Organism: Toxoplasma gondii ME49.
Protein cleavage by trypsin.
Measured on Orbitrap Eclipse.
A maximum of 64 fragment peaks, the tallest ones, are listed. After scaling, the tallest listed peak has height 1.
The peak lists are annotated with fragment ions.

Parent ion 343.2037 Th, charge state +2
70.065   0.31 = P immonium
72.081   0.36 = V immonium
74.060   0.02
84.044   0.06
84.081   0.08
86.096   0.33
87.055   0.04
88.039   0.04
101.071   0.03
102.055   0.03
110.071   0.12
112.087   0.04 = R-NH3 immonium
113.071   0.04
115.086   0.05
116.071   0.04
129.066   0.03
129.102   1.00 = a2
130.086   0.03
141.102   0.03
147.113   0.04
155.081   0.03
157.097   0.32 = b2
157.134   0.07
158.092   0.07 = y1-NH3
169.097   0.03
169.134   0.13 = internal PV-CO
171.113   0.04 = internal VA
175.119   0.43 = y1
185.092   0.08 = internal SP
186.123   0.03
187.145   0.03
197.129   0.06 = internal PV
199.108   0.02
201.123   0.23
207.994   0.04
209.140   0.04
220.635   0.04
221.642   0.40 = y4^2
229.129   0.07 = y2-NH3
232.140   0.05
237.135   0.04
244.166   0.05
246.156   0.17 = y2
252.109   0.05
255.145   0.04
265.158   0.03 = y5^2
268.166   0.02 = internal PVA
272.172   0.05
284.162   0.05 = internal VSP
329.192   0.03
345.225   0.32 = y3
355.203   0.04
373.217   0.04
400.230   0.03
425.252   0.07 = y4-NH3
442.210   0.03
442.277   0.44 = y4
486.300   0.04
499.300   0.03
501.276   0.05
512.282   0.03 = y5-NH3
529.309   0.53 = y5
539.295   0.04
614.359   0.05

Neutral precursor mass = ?
Subtract 1.00728 from the m/z and multiply the result by 2: 684.393 Da.

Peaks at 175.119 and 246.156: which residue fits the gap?
Spacing 71.037 -> alanine (A), residue mass 71.037.

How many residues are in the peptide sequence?
The peptide is 7 residues long.

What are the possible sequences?
GVSPVAR
ID confidence: 95%
Not ruled out: -

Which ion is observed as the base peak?
Assignment for m/z 129.102: a2, i.e. the first 2 residues (GV), charge 1+, minus CO.

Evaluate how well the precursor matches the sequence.
Theory gives m/z 343.2032; the error is then +1.4 ppm.